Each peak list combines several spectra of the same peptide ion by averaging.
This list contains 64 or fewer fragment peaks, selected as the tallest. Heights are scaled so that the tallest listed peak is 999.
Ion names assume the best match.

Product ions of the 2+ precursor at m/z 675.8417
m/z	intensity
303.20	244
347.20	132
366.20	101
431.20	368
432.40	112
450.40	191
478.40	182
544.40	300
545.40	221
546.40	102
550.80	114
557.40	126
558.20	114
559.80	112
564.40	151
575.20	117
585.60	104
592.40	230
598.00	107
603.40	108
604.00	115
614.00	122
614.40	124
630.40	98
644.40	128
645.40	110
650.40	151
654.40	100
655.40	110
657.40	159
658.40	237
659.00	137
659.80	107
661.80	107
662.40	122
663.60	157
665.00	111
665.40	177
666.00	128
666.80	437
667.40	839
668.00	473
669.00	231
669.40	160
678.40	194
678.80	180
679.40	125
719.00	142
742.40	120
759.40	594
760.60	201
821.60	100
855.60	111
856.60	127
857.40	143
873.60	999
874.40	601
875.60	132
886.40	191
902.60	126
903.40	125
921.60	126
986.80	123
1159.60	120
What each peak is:
mz,ion
303.20,y2
431.20,y3
544.40,y4
759.40,y6
873.60,y7
986.80,y8
478.40,b4
592.40,b5
655.40,y5-NH3
347.20,b3-H2O
662.40,b6-NH3
902.60,b8-H2O
1159.60,b10-NH3
450.40,a4
666.80,parent-H2O^2
432.40,y3 isotope
760.60,y6 isotope
874.40,y7 isotope
Ranking: {"YSNINSQLQQR": 0.99}
Modifications: none | Calculated monoisotopic mass: 1349.6688 Da | Matched intensity: 42%

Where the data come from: The sample analysed here came from Danio rerio. Precursors were fragmented using CID. Fragment masses are of low resolution, good to about 0.5 m/z.